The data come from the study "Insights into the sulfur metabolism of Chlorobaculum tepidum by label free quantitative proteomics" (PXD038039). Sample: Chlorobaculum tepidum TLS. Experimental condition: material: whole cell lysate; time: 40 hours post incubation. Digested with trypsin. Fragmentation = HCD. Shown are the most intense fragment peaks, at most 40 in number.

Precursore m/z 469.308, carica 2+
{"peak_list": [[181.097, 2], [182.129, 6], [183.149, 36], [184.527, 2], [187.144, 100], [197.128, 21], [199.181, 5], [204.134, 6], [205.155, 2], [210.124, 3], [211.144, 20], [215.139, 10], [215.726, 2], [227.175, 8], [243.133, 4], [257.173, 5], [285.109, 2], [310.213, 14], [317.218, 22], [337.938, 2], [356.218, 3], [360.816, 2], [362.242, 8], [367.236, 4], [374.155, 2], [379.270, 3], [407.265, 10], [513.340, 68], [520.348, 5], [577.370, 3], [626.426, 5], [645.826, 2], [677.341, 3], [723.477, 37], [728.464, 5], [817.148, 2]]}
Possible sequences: {"TIPLPVIGK": "99%"}
Elemental formula: C45H80N10O11; Matched intensity: 86%; Taxon: Chlorobaculum tepidum; Observed mass: 936.601 Da
Peak assignments:
183.149	int. IP-CO
187.144	a2+
197.128	b2-H2O+
204.134	y2+
211.144	int. IP
215.139	b2+
257.173	y5++
310.213	int. LPV
317.218	y3+
362.242	y7++
367.236	int. PVIG
407.265	b4-H2O+
513.340	y5+
520.348	int. PLPVI
577.370	int. PLPVIG
626.426	y6+
723.477	y7+